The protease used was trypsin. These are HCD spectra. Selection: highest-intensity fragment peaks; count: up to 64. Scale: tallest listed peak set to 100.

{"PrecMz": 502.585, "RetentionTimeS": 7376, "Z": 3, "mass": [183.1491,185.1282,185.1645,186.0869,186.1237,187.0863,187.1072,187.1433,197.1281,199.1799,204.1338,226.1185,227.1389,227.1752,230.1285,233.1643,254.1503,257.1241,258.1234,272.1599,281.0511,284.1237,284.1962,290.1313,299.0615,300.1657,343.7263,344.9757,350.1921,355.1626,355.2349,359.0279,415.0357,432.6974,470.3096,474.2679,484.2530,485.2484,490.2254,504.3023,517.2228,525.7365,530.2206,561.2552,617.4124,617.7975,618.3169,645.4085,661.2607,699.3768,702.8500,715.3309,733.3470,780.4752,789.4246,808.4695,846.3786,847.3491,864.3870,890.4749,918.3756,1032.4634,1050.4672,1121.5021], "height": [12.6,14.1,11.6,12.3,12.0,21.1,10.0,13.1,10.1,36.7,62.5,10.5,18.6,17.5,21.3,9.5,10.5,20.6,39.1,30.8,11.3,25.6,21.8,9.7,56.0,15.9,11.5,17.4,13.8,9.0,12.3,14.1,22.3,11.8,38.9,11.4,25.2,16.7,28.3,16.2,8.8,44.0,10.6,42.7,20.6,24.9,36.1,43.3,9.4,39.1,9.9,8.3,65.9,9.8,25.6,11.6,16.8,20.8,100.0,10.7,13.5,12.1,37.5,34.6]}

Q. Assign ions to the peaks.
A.
204.1338  y2 +GK
490.2254  y5 +NGD
618.3169  y6 +K
733.3470  y7 +D
864.3870  y8 +M
432.6974  y8++
1050.4672  y9 +W
525.7365  y9++
1121.5021  y10 +A
561.2552  y10++
617.7975  y11++ +L
702.8500  y13++ +GL
272.1599  b3 +TGL
186.1237  y2-H2O
187.1072  y2-NH3
715.3309  y7-H2O
846.3786  y8-H2O
1032.4634  y9-H2O
517.2228  y9-NH3++
254.1503  b3-H2O
185.1282  internal LA
199.1799  internal LL-CO
227.1752  internal LL
230.1285  internal AW-CO
258.1234  internal AW
284.1962  internal GLL
300.1657  internal KNG
355.2349  internal GLLA

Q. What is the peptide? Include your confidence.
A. TGLLAWMDKNGDGK
How sure: 0.99

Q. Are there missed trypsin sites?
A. 1; cleavage was missed after K9.

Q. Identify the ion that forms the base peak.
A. That peak, m/z 864.3870, is y8: the last 8 residues (MDKNGDGK), charge 1+.